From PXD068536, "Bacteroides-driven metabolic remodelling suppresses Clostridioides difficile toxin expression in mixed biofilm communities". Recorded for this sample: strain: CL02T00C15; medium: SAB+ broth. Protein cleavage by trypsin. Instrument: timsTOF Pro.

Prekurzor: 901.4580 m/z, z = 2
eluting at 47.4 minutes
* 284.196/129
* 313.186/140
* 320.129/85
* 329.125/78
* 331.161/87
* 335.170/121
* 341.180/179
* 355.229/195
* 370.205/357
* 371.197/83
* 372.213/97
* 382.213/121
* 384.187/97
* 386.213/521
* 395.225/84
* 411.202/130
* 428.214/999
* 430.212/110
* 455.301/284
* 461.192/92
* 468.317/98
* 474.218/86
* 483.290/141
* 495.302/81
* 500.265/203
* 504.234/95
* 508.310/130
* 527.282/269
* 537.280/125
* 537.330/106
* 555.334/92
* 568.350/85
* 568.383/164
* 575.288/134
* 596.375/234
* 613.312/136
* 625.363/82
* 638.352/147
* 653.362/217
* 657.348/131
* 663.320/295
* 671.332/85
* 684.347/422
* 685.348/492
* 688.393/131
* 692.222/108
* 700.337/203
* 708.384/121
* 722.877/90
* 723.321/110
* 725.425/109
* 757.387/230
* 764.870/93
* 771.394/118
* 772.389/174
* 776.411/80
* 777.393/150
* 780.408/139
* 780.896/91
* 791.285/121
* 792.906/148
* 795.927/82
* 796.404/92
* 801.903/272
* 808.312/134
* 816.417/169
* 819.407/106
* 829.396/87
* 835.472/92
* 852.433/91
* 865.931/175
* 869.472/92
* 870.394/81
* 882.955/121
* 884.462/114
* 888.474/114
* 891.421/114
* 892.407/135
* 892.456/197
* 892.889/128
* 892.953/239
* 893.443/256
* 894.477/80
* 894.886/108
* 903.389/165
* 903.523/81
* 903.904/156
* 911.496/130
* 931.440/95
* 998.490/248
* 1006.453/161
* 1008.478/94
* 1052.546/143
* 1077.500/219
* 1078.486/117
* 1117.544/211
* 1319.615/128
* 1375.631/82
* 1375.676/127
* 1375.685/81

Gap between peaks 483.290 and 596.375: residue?
Peak-to-peak difference 113.085; matches leucine or isoleucine (L/I), residue mass 113.084.

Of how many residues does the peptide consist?
16 residues long.

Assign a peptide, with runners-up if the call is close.
AQGLLLEADDIYNPNR
Conf.: 99%

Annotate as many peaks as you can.
386.213 (y3+), 500.265 (y4+), 663.320 (y5+), 776.411 (y6+), 891.421 (y7+), 1006.453 (y8+), 1077.500 (y9+), 1319.615 (y11+), 801.903 (y14++), 865.931 (y15++), 370.205 (b4+), 483.290 (b5+), 596.375 (b6+), 725.425 (b7+), 911.496 (b9+), 792.906 (y14-H2O++), 708.384 (b7-NH3+), 568.383 (a6+), 892.456 (p-H2O++), 892.953 (p-NH3++), 284.196 (int GLL)

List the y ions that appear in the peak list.
y3, y4, y5, y6, y7, y8, y9, y11, y14 and y15.